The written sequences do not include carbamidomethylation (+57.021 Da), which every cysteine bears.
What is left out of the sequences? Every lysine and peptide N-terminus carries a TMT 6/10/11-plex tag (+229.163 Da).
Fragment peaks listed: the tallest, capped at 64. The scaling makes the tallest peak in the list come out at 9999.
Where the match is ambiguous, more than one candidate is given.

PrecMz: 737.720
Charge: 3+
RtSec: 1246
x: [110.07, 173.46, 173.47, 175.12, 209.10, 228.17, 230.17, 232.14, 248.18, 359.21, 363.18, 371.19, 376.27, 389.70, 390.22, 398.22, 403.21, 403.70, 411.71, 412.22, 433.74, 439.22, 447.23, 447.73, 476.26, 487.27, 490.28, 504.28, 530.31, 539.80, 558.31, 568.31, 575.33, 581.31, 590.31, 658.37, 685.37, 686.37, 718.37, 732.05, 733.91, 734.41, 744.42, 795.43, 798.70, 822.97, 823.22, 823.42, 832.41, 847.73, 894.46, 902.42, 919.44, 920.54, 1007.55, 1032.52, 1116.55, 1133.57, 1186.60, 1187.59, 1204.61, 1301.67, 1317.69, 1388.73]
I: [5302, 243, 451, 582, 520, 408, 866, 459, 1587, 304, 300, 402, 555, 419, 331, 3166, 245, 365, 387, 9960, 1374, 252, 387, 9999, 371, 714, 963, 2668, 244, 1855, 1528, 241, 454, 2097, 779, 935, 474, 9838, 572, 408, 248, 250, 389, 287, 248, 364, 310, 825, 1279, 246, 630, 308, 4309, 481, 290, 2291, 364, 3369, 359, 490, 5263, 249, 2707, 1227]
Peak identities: b6^2 at 447.73; b5^2 at 412.22; b4 at 686.37; H immonium at 110.07; y11 at 1204.61; y8 at 919.44; y10 at 1133.57; y12 at 1317.69; b7^2 at 504.28; y9 at 1032.52; b9-H2O^2 at 581.31; b8^2 at 539.80; b3 at 558.31; y7 at 832.41; y13 at 1388.73; a4 at 658.37; intact tag at 230.17; y5 at 590.31; b2 at 487.27; b6 at 894.46; y1 at 175.12; y6 at 718.37; internal HA at 209.10; y11-NH3 at 1187.59; y2 at 232.14; parent-NH3^3 at 732.05; y4 at 476.26; b5-NH3^2 at 403.70; y10-NH3 at 1116.55; y11-H2O at 1186.60; y8-NH3 at 902.42; b1 at 359.21; y3 at 363.18; b7 at 1007.55; b6-NH3^2 at 439.22; b5-H2O^2 at 403.21; a3 at 530.31
Best hit: EQAQHAIATLSNQNLMGR (high)
PTMs: only the fixed ones | Calculated monoisotopic mass: 2210.1429 Da | Bond coverage: 17 of 17 | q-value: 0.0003 | From protein: RRM domain-containing protein (CTHT_0048550, G0SB16) | Position in protein: 298-315 | Neutral mass: 2210.138 Da | Order not fixed by the main ion series: none

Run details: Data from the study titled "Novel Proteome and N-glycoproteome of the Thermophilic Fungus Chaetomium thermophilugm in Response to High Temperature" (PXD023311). This one is from Thermochaetoides thermophila. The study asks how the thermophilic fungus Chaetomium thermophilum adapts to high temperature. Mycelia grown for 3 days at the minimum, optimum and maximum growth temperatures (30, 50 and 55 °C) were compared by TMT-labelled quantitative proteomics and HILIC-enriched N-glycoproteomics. Conditions of this sample: strain: CGMCC 3.17990; material: mycelium; medium: CCM medium; time: 3 days growth; temperature: 30, 50 and 55 °C mixed in one TMT set; fraction: 18. Digestion of the proteins employed trypsin. Precursors were fragmented using HCD; instrument: Q Exactive Plus.